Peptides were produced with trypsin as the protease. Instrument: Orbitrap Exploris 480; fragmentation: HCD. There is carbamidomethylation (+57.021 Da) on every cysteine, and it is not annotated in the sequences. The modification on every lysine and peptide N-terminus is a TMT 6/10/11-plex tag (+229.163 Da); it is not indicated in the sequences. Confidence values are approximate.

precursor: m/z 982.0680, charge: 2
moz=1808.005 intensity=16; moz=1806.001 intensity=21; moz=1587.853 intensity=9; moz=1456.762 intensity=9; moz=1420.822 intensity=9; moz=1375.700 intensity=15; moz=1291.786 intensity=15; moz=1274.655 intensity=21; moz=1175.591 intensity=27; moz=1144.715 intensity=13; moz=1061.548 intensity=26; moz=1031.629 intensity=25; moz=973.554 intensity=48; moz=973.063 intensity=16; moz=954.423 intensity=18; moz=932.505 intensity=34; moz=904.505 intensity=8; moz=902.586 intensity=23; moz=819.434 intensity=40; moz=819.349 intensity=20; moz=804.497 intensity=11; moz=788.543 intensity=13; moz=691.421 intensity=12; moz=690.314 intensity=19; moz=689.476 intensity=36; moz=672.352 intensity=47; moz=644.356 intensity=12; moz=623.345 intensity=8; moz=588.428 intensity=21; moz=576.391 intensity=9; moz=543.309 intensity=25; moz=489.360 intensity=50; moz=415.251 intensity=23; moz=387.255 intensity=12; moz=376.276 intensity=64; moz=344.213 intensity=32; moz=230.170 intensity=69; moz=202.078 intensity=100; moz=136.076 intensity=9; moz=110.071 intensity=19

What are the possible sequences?
NAQEFIENVTVLK (prob. 99%)

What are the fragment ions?
intact tag	230.170
y1	376.276
y2	489.360
prec-NH3²⁺	973.554
b4	672.352
y4	689.476
b6	932.505
b1	344.213
b8	1175.591
b7	1061.548
y7	1031.629
b3	543.309
b2	415.251
y6	902.586
y3	588.428
b9	1274.655
prec-H2O²⁺	973.063
b10	1375.700
y9	1291.786
y5	788.543
y8	1144.715
a2	387.255
a4	644.356
b11-H2O	1456.762
b12	1587.853
y10	1420.822
a6	904.505

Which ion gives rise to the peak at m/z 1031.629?
The m/z 1031.629 peak is y7, meaning the last 7 residues (ENVTVLK), charge 1+.